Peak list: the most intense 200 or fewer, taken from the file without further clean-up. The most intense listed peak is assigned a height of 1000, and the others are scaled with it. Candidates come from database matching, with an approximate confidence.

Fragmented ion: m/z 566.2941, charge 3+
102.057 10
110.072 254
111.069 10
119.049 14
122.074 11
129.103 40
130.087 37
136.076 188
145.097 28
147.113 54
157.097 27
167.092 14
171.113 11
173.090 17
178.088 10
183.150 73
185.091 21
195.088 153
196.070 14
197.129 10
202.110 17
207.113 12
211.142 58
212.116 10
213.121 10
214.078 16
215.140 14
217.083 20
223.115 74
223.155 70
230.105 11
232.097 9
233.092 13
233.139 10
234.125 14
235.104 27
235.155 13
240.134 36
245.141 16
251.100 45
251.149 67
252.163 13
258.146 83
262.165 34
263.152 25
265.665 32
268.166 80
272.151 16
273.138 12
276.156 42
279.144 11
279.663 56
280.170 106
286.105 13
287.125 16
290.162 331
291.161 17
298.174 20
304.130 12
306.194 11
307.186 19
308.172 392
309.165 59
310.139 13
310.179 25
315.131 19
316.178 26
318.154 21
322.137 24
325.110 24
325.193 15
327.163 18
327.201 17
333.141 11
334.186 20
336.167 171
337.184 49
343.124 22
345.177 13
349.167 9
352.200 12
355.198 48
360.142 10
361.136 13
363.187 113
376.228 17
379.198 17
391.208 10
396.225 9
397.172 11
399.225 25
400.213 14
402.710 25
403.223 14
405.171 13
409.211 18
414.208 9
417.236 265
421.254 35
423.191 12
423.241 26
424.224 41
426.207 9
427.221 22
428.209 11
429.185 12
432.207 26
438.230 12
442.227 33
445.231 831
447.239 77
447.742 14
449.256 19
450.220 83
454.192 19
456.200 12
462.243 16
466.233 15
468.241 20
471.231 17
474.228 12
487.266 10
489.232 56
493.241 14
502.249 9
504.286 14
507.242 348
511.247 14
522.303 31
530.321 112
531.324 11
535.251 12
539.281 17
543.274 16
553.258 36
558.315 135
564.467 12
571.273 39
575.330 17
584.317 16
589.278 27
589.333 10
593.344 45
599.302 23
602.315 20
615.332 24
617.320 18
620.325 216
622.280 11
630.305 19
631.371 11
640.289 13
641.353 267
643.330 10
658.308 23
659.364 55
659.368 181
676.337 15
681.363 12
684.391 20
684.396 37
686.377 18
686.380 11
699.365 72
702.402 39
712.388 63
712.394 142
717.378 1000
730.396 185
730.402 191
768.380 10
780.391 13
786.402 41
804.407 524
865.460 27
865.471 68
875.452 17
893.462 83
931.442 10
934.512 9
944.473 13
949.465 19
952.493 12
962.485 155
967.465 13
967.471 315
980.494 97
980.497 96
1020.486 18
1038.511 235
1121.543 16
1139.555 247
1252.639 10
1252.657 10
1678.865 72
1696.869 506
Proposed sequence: HGIHITAYSPLGSSEK (confidence 0.99)
Mods: none
Formula: C75H117N21O24
Residues whose order the peaks leave open: H1-G2
Interpreted peaks: 102.057 Imm-E, 110.072 Imm-H, 129.103 y1-18, 130.087 y1-17, 136.076 Imm-Y, 147.113 y1, 157.097 internal-SP-28, 167.092 a2, 171.113 internal-GI, 173.090 y3-18^2, 185.091 internal-SP, 195.088 b2, 197.129 internal-IT-18, 215.140 internal-IT, 217.083 internal-SE, 223.115 b4^2, 223.155 internal-IH-28, 233.092 internal-YS-18, 251.100 internal-YS, 251.149 internal-IH, 258.146 y2-18, 268.166 internal-PLG, 276.156 y2, 279.663 b5^2, 290.162 b3-18, 298.174 internal-SPL, 304.130 internal-AYS-18, 308.172 b3, 322.137 internal-AYS, 334.186 internal-HIT-18, 345.177 y3-18, 352.200 internal-HIT, 355.198 internal-SPLG, 361.136 internal-GSSE, 363.187 y3, 402.710 y8^2, 417.236 a4, 421.254 internal-GIHI, 423.191 internal-TAYS, 427.221 b4-18, 432.207 y4-18, 438.230 b8-18^2, 442.227 internal-PLGSS, 445.231 b4, 447.239 b8^2, 447.742 b8^2 M+1, 450.220 y4, 489.232 y5-18, 507.242 y5, 511.247 y10-17^2, 530.321 a5, 531.324 a5 M+1, 539.281 b10^2, 558.315 b5, 571.273 internal-PLGSSE, 602.315 y6-18, 615.332 b12-18^2, 620.325 y6, 631.371 a6, 641.353 b6-18, 659.364 b6, 699.365 y7-18, 702.402 a7, 712.388 b7-18, 717.378 y7, 730.402 b7, 786.402 y8-18, 804.407 y8, 865.471 a8, 875.452 b8-18, 893.462 b8, 949.465 y9-18, 962.485 b9-18, 967.471 y9, 980.494 b9, 1038.511 y10, 1121.543 y11-18, 1139.555 y11, 1252.639 y12, 1696.869 parent

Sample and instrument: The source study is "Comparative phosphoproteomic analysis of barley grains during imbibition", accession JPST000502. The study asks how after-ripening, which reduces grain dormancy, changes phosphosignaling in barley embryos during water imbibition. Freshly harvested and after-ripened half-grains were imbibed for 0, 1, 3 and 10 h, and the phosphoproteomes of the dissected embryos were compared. Conditions of this sample: organism: Hordeum vulgare; strain: Golden Promise; material: embryo; extract: phosphopeptide enrichment (HAMMOC, titania). Protease: trypsin. The instrument used was TripleTOF 5600.